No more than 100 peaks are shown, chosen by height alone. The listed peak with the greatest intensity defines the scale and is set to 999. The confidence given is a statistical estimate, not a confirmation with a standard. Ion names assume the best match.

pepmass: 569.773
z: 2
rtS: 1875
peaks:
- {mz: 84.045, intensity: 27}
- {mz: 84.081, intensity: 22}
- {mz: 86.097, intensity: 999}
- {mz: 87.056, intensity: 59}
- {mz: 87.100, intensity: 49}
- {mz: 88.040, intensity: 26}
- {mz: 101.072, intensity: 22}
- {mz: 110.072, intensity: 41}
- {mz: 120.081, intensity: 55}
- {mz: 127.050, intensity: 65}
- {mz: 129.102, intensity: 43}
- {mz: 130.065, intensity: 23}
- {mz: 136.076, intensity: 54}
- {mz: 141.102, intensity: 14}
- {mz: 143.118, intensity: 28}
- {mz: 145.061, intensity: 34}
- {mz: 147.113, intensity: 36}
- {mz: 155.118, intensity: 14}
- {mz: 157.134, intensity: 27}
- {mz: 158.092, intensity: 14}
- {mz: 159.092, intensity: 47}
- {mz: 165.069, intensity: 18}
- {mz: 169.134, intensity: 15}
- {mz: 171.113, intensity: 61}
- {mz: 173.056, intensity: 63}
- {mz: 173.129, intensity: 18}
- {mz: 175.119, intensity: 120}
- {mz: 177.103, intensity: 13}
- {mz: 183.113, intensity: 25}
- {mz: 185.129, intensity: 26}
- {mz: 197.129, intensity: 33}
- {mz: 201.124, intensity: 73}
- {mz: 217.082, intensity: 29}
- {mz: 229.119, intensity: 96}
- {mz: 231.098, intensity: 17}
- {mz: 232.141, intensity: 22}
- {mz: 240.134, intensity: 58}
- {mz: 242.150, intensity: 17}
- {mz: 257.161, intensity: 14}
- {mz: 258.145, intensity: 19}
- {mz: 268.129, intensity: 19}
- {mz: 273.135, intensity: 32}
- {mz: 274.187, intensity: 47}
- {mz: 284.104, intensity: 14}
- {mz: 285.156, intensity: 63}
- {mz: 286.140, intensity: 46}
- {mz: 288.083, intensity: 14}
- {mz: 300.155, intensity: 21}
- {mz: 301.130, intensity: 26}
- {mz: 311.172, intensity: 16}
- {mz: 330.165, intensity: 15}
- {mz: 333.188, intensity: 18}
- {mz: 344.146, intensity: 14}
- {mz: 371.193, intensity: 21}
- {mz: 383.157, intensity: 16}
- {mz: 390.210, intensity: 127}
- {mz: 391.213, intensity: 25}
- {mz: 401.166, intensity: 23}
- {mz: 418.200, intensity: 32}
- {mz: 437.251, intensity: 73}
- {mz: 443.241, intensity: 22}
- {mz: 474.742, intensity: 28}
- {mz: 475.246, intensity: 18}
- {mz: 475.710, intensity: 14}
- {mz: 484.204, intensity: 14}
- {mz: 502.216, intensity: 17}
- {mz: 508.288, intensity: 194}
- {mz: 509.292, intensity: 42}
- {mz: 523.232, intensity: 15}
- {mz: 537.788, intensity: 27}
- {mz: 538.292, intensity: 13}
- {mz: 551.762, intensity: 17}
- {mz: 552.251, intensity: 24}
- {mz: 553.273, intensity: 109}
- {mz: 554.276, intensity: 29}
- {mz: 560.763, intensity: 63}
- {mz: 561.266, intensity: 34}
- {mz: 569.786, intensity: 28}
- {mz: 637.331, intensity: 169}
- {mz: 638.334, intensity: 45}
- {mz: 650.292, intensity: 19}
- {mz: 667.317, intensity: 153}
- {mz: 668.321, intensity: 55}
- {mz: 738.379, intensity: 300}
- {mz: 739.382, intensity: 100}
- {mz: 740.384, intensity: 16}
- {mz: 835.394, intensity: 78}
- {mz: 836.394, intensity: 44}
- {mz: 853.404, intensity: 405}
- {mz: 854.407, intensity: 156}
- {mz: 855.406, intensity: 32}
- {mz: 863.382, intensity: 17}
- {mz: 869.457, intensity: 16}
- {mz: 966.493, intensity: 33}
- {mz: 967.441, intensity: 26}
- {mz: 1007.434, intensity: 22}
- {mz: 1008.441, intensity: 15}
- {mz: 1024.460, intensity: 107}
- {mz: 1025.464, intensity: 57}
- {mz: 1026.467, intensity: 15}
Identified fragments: 175.119 [y1 +R]; 274.187 [y2 +V]; 437.251 [y3 +Y]; 508.288 [y4 +A]; 637.331 [y5 +E]; 738.379 [y6 +T]; 853.404 [y7 +D]; 966.493 [y8 +L]; 173.056 [b2 +GD]; 286.140 [b3 +L]; 401.166 [b4 +D]; 502.216 [b5 +T]; 158.092 [y1-NH3]; 257.161 [y2-NH3]; 835.394 [y7-H2O]; 418.200 [y7-H2O^2+]; 474.742 [y8-H2O^2+]; 268.129 [b3-H2O]; 383.157 [b4-H2O]; 484.204 [b5-H2O]; 145.061 [a2]; 258.145 [a3]; 560.763 [p-H2O^2+]; 201.124 [int DL-CO]; 217.082 [int DT]; 229.119 [int DL]; 231.098 [int TE]; 330.165 [int LDT]; 344.146 [int DLD]; 84.045 [imm(E-H2O)]; 86.097 [imm(L/I)]; 88.040 [imm(D)]; 136.076 [imm(Y)]; 87.100 [imm(L/I) isotope]; 475.246 [y8-H2O^2+ isotope]; 509.292 [y4 isotope]; 561.266 [p-H2O^2+ isotope]; 638.334 [y5 isotope]; 739.382 [y6 isotope]; 740.384 [y6 2nd isotope]; 836.394 [y7-H2O isotope]; 854.407 [y7 isotope]; 855.406 [y7 2nd isotope]
Best hit: GDLDTEAYVR
Assignment confidence: 99%
Mods: none; Molecular formula: C48H75N13O19; Calculated mass: 1137.5302 Da; Residues the ladder does not order: G1-D2

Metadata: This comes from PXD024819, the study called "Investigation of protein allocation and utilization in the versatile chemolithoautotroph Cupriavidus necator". The specimen is from Cupriavidus necator H16. Experimental condition: strain: H16 (DSM 428); genome: GCA_000009285.2; material: whole cells; setting: chemostat steady state; medium: minimal medium, ammonium limitation (fructose carbon source); dilution rate: 0.20 per hour. Cleavage enzyme: trypsin. Instrument and fragmentation method: Q Exactive HF, HCD.